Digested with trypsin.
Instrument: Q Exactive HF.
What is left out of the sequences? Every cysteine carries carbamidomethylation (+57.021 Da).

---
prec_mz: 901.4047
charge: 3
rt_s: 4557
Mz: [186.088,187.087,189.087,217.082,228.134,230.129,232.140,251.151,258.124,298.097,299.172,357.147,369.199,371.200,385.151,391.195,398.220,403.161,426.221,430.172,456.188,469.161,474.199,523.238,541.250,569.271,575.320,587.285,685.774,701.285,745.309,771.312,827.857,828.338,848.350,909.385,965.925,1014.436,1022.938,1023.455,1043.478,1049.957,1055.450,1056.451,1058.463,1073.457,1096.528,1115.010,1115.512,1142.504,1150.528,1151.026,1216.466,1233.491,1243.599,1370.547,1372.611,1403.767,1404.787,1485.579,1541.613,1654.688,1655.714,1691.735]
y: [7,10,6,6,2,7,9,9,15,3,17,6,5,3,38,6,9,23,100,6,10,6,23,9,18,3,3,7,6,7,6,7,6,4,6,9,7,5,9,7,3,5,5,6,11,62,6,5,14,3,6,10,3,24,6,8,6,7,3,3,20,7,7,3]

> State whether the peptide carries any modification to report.
Yes, the peptide is modified: deamidation on N19.

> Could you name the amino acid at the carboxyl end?
R (arginine).

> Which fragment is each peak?
186.09 is int. AN, 189.09 is a2, 217.08 is b2, 228.13 is int. NL, 230.13 is int. WA-CO, 232.14 is y2, 258.12 is int. WA, 298.10 is int. HC, 299.17 is int. LAN, 369.20 is y3, 385.15 is b3-H2O, 391.20 is int. NLY, 403.16 is b3, 426.22 is y4, 456.19 is b4-H2O, 469.16 is int. GNHC, 474.20 is b4, 541.25 is y5, 569.27 is b5-H2O, 587.29 is b5, 685.77 is y11++, 701.29 is y6, 771.31 is y13++, 827.86 is y14++, 848.35 is y7, 909.39 is y15++, 965.93 is y16++, 1014.44 is y17-NH3++, 1022.94 is y17++, 1049.96 is y18-NH3++, 1058.46 is y18++, 1073.46 is y9, 1115.01 is y19++, 1115.51 is y19++ iso1, 1150.53 is y20++, 1151.03 is y20++ iso1, 1216.47 is y10-NH3, 1233.49 is y10, 1370.55 is y11, 1541.61 is y13, 1654.69 is y14

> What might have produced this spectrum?
1. DTWALANLYIGNHCPQFCN(deam)GHGR 0.99

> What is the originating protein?
Reelin (DPMN_131701, A0A9D4FR46), residues 1293 to 1315.

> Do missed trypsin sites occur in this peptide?
Count: 0.

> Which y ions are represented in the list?
y2, y3, y4, y5, y6, y7, y9, y10, y11, y13, y14, y15, y16, y17, y18, y19 and y20.